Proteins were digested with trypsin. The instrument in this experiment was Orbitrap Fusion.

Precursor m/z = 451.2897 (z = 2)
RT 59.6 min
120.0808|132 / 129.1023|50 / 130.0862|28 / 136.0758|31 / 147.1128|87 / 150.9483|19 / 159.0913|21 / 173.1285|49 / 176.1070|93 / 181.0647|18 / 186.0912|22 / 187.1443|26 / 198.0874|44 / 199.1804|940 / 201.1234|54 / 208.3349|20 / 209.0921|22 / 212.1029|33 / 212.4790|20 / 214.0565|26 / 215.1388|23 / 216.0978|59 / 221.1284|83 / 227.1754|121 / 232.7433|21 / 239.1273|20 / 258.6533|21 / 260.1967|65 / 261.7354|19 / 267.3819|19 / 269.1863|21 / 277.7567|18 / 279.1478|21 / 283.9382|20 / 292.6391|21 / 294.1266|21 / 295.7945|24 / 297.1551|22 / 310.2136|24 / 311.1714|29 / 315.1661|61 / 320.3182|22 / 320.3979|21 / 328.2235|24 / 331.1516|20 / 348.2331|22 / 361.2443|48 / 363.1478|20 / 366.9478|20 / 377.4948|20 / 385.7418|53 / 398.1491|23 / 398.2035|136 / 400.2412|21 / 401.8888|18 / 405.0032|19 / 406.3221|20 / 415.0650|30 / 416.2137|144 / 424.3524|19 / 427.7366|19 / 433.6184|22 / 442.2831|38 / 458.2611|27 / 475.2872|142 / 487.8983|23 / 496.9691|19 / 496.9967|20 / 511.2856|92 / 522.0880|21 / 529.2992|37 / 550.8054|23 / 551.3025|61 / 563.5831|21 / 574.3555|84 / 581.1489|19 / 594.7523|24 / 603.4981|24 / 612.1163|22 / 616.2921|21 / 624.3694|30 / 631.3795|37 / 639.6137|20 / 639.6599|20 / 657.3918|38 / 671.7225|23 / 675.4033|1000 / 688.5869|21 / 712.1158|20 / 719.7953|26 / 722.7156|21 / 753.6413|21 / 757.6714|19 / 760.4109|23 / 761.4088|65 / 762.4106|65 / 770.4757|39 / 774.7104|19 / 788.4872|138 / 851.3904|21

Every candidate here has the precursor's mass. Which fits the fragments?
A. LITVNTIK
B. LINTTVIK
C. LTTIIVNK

Pick A, LITVNTIK.

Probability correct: 99%
Assignments: 129.1023 is y1-H2O, 130.0862 is y1-NH3, 147.1128 is y1, 173.1285 is internal TV-CO, 187.1443 is internal IT-CO, 198.0874 is internal NT-H2O, 199.1804 is a2, 201.1234 is internal TV, 215.1388 is internal IT, 216.0978 is internal NT, 227.1754 is b2, 260.1967 is y2, 297.1551 is internal TVN-H2O, 310.2136 is b3-H2O, 315.1661 is internal TVN, 328.2235 is b3, 361.2443 is y3, 385.7418 is y7-H2O++, 416.2137 is internal TVNT, 442.2831 is prec-H2O++, 458.2611 is y4-NH3, 475.2872 is y4, 574.3555 is y5, 624.3694 is b6-H2O, 657.3918 is y6-H2O, 675.4033 is y6, 770.4757 is y7-H2O, 788.4872 is y7